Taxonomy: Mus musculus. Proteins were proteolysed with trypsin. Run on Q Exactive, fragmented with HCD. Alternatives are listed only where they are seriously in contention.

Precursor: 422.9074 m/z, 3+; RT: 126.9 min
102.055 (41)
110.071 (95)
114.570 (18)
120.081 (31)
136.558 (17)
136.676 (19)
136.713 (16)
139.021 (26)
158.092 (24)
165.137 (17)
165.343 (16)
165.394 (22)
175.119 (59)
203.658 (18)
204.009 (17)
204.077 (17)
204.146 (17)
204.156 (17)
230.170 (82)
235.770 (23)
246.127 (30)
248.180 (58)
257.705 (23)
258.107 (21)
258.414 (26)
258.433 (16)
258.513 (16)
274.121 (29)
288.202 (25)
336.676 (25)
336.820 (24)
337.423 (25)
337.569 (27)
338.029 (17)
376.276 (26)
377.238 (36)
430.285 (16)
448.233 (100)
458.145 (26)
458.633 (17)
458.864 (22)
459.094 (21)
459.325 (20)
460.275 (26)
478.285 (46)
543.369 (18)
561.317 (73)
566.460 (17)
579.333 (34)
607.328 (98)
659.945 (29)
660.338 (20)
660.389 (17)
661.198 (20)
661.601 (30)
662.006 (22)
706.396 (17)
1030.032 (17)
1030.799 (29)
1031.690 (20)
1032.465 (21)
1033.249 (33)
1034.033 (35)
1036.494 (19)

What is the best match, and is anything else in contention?
(+229.16)-FTEVLC(+57.02)LR
Estimated confidence: 0.99

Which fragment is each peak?
- 175.119: y1+
- 288.202: y2+
- 448.233: y3+
- 561.317: y4+
- 660.389: y5+
- 377.238: b1+
- 478.285: b2+
- 607.328: b3+
- 706.396: b4+
- 158.092: y1-NH3+
- 460.275: b2-H2O+
- 579.333: a3+
- 102.055: Imm-E
- 120.081: Imm-F
- 230.170: tag ion